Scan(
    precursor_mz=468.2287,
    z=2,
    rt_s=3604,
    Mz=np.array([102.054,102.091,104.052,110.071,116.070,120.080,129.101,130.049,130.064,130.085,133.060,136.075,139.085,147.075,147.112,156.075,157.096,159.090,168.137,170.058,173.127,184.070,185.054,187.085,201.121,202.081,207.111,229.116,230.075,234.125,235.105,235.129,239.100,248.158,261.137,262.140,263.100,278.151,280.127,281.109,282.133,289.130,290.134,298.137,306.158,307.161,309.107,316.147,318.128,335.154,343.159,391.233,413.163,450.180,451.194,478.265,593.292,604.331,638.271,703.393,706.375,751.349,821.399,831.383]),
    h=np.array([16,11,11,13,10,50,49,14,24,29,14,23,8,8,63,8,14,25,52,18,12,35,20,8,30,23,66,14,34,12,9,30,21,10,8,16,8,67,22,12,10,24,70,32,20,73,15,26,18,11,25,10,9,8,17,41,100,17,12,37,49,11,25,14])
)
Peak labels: y1 +K (147.11); y2 +M (278.15); y3 +I (391.23); y4 +S (478.27); y5 +D (593.29); y6 +L (706.38); y7 +D (821.40); b2 +ND (230.08); b3 +L (343.16); y1-H2O (129.10); y1-NH3 (130.09); a2 (202.08); internal LDS-H2O (298.14); internal LDS (316.15); imm M (104.05)
Putative IDs: {"NDLDSIMK": "almost certain, 99%"}
Modified residues: none
Elemental formula: C38H66N10O15S
Explained intensity: 37%
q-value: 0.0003
Protein: Helix-turn-helix transcriptional regulator (GXM18_17605, A0ABX6JAJ9)
Protein positions: 83-90
Residues the ladder does not order: none

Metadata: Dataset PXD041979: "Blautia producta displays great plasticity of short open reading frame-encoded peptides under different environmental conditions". Source species: Blautia producta ATCC 27340 = DSM 2950. These conditions combined YCFA or BHI medium, different pH values and supplements (yeast extract, short-chain fatty acids or LPS). Full proteomes and low-molecular-weight fractions (after acidic or basic depletion of large proteins) were analysed by bottom-up proteomics, and two conditions were also analysed by top-down proteomics. Sample details: strain: DSM 2950; genome: CP039126; material: cells; time: exponential phase; medium: YCFA; extract: low-molecular-weight fraction, basic depletion (ACN/TEAB). Protease: trypsin. Fragmented using HCD.